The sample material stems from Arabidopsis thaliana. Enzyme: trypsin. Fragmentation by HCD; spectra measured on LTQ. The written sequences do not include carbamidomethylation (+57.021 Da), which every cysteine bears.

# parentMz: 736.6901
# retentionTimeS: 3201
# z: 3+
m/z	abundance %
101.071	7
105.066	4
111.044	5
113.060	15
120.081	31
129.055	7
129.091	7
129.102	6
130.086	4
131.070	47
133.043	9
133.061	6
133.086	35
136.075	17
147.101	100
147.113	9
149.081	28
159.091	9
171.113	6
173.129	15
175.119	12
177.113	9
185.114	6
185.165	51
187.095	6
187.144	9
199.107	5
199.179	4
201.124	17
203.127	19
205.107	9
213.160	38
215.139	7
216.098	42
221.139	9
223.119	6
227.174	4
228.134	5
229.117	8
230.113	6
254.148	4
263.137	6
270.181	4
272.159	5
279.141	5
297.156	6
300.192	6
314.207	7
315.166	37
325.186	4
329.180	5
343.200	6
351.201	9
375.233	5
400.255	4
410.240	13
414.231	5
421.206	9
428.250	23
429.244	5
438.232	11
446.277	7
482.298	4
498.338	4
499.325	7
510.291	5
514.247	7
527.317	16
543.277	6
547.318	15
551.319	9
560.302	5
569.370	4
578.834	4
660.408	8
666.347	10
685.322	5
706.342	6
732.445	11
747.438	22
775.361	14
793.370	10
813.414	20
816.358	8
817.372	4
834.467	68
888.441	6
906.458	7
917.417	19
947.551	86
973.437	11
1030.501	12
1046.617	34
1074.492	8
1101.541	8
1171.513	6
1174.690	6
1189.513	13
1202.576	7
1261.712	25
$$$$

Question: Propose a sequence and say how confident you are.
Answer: YPTTSGVSILDTCFDLSGFK [99%]

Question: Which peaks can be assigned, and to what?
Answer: y1 = 147.11, y3 = 351.20, y4 = 438.23, y5 = 551.32, y6 = 666.35, y7 = 813.41, y8 = 973.44, y9 = 1074.49, y10 = 1189.51, b7 = 706.34, b8 = 793.37, b9 = 906.46, y1-H2O = 129.10, y1-NH3 = 130.09, y4-NH3 = 421.21, y10-H2O = 1171.51, b8-H2O = 775.36, b9-H2O = 888.44, F immonium = 120.08, C(cam) immonium = 133.04, Y immonium = 136.08
Probable second peptide in the scan: LVSQVISSLTASLR, 2+, precursor 737.44. Ions: y1 = 175.12, b2 = 213.16, b3 = 300.19, y3 = 375.23, b4 = 428.25, b5 = 527.32, y5 = 547.32, y6 = 660.41, y7 = 747.44, y8 = 834.47, y9 = 947.55, y10 = 1046.62, y12 = 1261.71